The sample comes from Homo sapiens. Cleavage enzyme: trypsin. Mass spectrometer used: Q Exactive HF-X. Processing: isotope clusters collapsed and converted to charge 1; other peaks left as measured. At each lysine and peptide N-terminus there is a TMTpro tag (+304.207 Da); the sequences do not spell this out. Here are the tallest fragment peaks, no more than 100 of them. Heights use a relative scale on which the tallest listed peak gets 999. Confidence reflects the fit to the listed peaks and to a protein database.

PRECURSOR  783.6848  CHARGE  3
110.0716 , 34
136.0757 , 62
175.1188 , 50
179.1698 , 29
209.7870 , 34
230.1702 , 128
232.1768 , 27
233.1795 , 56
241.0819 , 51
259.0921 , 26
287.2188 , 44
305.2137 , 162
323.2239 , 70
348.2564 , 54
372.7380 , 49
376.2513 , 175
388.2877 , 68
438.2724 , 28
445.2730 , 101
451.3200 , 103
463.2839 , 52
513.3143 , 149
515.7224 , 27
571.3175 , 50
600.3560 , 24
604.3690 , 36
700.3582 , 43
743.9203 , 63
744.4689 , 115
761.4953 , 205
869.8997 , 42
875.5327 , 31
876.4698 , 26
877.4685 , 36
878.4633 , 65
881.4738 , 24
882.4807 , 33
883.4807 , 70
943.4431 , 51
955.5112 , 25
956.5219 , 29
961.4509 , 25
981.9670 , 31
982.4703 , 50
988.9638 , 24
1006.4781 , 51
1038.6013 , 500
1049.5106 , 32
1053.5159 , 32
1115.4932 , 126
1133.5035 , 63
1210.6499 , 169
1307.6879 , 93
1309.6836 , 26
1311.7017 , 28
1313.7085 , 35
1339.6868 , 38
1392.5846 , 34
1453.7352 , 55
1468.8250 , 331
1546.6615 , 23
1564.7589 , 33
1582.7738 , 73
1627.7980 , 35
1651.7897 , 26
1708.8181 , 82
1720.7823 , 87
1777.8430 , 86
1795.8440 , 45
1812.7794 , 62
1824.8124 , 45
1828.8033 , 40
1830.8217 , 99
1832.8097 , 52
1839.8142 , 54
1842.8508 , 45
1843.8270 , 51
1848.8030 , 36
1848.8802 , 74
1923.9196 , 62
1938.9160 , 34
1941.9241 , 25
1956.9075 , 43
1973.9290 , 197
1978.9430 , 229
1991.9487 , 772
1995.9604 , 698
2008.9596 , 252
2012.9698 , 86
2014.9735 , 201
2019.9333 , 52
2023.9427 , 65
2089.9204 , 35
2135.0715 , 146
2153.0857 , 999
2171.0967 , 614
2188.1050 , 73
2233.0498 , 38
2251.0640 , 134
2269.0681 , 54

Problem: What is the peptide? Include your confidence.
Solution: AS(ph)GS(ph)ENEGDYNPGRK
Estimated probability: 0.99
Runners-up: none found

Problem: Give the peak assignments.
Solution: 1038.6013 is y6; 761.4953 is y4; 376.2513 is b1; 1210.6499 is y8; 305.2137 is intact tag; 744.4689 is y4-NH3; 451.3200 is y1; 445.2730 is b2-H3PO4; 1708.8181 is y13-H3PO4; 1582.7738 is y11; 136.0757 is immonium Y; 1453.7352 is y10; 348.2564 is a1; 372.7380 is y4-NH3^2+; 1339.6868 is y9; 1564.7589 is y11-H2O; 875.5327 is y5; 438.2724 is y5^2+; 1651.7897 is y12-H3PO4

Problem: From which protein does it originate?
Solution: DNA topoisomerase 2-beta (TOP2B, Q02880), residues 1549 to 1563.